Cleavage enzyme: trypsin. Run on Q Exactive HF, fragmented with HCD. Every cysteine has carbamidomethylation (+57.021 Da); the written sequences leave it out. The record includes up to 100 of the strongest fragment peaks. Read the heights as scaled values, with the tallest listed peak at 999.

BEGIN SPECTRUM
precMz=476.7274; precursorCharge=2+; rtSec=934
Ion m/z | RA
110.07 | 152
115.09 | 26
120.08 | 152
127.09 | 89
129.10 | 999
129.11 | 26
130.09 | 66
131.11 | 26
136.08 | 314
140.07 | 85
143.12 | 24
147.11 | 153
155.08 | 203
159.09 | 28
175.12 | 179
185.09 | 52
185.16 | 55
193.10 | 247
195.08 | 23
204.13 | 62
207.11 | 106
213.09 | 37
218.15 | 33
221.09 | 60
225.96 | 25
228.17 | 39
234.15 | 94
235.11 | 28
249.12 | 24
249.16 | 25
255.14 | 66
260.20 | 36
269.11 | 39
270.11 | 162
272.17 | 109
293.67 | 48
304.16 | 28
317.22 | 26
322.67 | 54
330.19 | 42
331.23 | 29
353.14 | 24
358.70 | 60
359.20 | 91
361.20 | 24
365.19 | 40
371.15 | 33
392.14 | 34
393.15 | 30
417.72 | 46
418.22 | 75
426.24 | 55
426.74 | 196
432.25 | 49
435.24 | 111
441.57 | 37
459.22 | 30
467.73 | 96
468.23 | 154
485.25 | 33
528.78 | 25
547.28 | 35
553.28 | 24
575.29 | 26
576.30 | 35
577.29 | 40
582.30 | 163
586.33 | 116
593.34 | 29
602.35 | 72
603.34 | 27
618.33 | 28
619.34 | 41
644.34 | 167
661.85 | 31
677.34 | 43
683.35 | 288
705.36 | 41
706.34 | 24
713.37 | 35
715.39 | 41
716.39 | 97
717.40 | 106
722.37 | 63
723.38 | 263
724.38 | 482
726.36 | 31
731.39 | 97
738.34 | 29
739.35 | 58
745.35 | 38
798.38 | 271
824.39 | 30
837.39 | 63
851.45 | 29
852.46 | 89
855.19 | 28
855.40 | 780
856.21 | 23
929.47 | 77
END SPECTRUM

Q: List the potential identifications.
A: PGDTFYPR
Confidence in the match: 0.99

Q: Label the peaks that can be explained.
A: 120.08 is immonium F; 127.09 is a2; 129.11 is immonium R; 136.08 is immonium Y; 155.08 is b2; 175.12 is y1; 255.14 is y2-17; 270.11 is b3; 272.17 is y2; 353.14 is b4-18; 435.24 is y3; 467.73 is p-18^2; 582.30 is y4; 683.35 is y5; 798.38 is y6; 837.39 is y7-18; 855.40 is y7

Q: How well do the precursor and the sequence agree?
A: The error is -5.0 ppm relative to the theoretical m/z of 476.7298.

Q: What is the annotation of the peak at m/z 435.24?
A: The peak at m/z 435.24 is the ion y3, which here means the last 3 residues (YPR), charge 1+.

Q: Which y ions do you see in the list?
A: y1, y2, y3, y4, y5, y6 and y7.

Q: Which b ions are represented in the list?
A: b2 and b3.